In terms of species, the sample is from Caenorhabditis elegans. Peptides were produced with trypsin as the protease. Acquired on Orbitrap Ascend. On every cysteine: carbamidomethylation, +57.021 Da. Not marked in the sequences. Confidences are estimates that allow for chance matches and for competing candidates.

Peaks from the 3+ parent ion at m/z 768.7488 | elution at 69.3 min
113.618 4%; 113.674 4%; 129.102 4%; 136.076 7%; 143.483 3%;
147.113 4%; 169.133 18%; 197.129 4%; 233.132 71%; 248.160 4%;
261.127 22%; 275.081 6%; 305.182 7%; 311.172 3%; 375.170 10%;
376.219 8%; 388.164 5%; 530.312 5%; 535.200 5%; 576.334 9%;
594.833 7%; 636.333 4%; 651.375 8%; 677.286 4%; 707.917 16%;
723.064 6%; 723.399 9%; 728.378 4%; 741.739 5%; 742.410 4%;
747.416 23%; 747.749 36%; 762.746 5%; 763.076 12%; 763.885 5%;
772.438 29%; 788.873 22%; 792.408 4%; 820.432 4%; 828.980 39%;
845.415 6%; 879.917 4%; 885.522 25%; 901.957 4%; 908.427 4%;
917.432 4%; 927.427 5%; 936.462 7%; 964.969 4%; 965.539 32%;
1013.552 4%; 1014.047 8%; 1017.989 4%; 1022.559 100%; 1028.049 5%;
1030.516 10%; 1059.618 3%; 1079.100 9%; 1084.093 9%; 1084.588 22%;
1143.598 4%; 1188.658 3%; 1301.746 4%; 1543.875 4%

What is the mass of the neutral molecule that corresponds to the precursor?
First m/z − 1.00728, then × 3: 2303.225 Da.

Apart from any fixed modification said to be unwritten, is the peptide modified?
Affirmative: oxidation on M1.

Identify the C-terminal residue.
Lysine [K].

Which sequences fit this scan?
1) M[+15.9949]INCLLELLELRVDTVAGTK (confidence 0.99)

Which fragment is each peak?
129.102 y1-H2O+, 147.113 y1+, 197.129 b2-CH4SO+, 233.132 a2+, 248.160 y2+, 261.127 b2+, 275.081 internal-NC, 305.182 y3+, 311.172 b3-CH4SO+, 375.170 b3+, 376.219 y4+, 388.164 internal-INC, 530.312 y10++, 535.200 b4+, 576.334 y6+, 594.833 y11++, 651.375 y12++, 707.917 y13++, 747.416 parent-CH4SO+++, 747.749 parent-CH4SO+++ M+1, 762.746 parent-H2O+++, 763.076 parent-NH3+++, 772.438 y14++, 828.980 y15++, 885.522 y16++, 965.539 y17++, 1013.552 y18-H2O++, 1014.047 y18-NH3++, 1022.559 y18++, 1059.618 y10+, 1079.100 y19++, 1188.658 y11+, 1301.746 y12+, 1543.875 y14+

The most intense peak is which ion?
Peak at m/z 1022.559, assigned y18++: the last 18 residues (NCLLELLELRVDTVAGTK), charge 2+.